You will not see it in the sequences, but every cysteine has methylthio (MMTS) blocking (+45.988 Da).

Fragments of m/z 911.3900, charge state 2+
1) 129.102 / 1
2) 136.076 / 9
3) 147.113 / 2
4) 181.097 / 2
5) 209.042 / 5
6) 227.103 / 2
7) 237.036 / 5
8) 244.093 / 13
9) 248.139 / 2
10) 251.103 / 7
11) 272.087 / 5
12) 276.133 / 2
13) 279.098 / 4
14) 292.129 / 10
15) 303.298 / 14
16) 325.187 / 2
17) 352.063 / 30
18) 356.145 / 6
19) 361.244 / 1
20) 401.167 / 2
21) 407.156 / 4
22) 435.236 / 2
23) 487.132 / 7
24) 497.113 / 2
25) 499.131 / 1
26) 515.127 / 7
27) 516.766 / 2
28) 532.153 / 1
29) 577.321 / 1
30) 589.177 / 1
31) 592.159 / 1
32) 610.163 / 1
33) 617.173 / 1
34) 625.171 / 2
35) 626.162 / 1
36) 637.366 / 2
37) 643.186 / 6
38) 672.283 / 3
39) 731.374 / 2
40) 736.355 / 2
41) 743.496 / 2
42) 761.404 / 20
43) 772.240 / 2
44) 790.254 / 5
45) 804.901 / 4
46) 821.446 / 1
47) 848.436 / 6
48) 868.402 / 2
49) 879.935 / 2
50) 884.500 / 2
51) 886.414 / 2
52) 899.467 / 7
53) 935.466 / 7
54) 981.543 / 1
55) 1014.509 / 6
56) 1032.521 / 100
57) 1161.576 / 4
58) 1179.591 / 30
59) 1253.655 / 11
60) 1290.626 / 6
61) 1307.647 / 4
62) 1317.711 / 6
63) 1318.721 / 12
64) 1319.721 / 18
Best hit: SCDYQFPSSPSTDTLK 99%
Mods: only the fixed ones
Theoretical neutral mass: 1820.7597 Da
Precursor mass error: +3.2 ppm
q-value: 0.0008
Taxon: Mus musculus
Residues the ladder does not order: S1-C2, P10-S11, T12-D13, T14-L15
Identified fragments: 1032.52 = y10; 1179.59 = y11; 352.06 = b3; 761.40 = y7; 292.13 = internal YQ; 136.08 = immonium Y; 487.13 = a4; 935.47 = y9; 515.13 = b4; 251.10 = internal DY-CO; 848.44 = y8; 643.19 = b5; 1014.51 = y10-H2O; 1290.63 = y12-NH3; 237.04 = b2; 790.25 = b6; 209.04 = a2; 279.10 = internal DY; 407.16 = internal DYQ; 1161.58 = y11-H2O; 1307.65 = y12; 147.11 = y1; 401.17 = internal PSTD; 516.77 = y10++; 772.24 = b6-H2O; 276.13 = internal QF; 497.11 = b4-H2O; 248.14 = internal QF-CO; 625.17 = b5-H2O; 577.32 = y5; 361.24 = y3; 626.16 = b5-NH3; 129.10 = y1-H2O

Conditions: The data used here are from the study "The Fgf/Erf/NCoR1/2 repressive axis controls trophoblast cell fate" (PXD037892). Biological source: Mus musculus. The sample: strain: TSGFP trophoblast stem cell line; material: trophoblast stem cells; genotype: Tbl1x-3xFlag overexpression; treatment: PD0325901; dose: 3 µM; extract: anti-FLAG co-immunoprecipitation of nuclear extract, on-bead digest; method: Q Exactive HF. Protein cleavage by trypsin. Fragmented by HCD.